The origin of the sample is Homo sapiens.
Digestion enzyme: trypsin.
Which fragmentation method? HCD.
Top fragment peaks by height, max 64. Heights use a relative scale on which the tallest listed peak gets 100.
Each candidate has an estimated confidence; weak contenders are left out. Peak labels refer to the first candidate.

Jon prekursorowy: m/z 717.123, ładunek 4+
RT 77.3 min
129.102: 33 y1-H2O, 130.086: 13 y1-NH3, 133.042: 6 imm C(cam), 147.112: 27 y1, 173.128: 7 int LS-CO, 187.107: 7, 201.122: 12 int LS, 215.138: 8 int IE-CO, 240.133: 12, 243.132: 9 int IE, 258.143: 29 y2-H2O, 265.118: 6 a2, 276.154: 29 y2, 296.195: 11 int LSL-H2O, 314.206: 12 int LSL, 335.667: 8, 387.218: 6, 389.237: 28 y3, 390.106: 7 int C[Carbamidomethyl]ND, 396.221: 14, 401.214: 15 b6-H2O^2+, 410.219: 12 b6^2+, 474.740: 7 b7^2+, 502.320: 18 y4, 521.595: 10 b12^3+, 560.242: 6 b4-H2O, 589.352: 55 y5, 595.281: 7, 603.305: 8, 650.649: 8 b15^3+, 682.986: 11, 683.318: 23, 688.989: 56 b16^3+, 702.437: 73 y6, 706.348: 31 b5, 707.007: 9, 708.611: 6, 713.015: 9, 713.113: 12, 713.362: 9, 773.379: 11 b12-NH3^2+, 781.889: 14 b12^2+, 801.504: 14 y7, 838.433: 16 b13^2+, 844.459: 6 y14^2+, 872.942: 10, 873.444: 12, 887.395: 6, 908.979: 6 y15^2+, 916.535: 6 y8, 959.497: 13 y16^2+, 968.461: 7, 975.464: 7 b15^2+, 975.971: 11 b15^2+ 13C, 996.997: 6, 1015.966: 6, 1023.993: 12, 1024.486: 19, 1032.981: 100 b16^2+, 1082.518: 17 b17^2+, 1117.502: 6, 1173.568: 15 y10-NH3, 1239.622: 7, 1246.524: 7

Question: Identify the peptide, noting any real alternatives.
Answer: EYREKIETELRDIC[Carbamidomethyl]NDVLSLLEK
Confidence in the match: 0.99

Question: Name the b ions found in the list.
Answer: b5, b6, b7, b12, b13, b15, b16 and b17.

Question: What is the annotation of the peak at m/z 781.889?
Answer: The ion observed at m/z 781.889 is b12^2+. It represents the first 12 residues (EYREKIETELRD), charge 2+.